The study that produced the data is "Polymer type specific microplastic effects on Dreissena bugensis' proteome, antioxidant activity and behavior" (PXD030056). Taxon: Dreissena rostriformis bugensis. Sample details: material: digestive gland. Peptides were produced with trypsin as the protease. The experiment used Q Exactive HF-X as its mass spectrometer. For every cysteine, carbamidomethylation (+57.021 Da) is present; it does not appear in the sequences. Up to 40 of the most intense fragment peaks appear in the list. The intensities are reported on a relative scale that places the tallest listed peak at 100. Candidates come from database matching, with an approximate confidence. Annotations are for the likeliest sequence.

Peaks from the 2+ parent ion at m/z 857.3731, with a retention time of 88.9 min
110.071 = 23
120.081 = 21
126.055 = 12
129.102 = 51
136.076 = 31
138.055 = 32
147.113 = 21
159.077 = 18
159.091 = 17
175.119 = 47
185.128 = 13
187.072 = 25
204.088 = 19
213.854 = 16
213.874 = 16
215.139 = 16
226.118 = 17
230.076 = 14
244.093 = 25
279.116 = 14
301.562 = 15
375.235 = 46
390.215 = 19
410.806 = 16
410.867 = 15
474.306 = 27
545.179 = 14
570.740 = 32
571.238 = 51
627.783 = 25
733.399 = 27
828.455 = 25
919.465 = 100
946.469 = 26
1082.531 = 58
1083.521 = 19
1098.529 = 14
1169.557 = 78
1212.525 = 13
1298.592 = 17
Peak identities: 175.119 = y1+, 375.235 = y3+, 474.306 = y4+, 733.399 = y6+, 919.465 = y8+, 1082.531 = y9+, 1169.557 = y10+, 1298.592 = y11+, 187.072 = b2+, 545.179 = b5+, 159.077 = a2+, 230.076 = int DN, 244.093 = int NE, 136.076 = imm. Y
Top hit: DADNESYGECVVSLR (99%)
Chemical formula: C69H108N20O29S; Calculated mass: 1712.7312 Da; Precursor mass error: +0.3 ppm; Precursor neutral mass: 1712.732 Da